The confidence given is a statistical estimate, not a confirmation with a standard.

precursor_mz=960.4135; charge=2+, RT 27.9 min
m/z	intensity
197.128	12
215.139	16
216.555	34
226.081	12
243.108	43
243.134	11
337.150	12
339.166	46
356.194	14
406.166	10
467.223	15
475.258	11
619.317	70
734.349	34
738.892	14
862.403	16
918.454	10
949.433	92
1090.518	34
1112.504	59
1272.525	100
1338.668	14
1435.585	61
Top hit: ELNQYC(+57.02)YSQDGSSNVR 0.99
Modifications: carbamidomethylation on C6; Mass error: +0.5 ppm; Intensity explained: 80%; Backbone bonds with an ion: 9 of 15; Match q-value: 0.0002; Neutral mass: 1918.812 Da; Order not fixed by the main ion series: E1-L2, N3-Q4, G11-S12, S13-R16
Identified fragments: 215.139 = a2+, 243.108 = NQ internal, 243.134 = b2+, 339.166 = b3-H2O+, 356.194 = LNQ internal, 467.223 = b4-H2O+, 475.258 = y4+, 619.317 = y6+, 734.349 = y7+, 862.403 = y8+, 949.433 = y9+, 1112.504 = y10+, 1272.525 = y11+, 1435.585 = y12+

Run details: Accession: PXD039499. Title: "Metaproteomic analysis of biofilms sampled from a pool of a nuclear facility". Experimental condition: organism: biofilm bacterial community (Sphingomonas, Caulobacter, Acidovorax); material: biofilm scraped from pool wall; setting: storage pool for radioactive materials in a nuclear facility. The sample was digested using trypsin. Instrument = Q Exactive HF.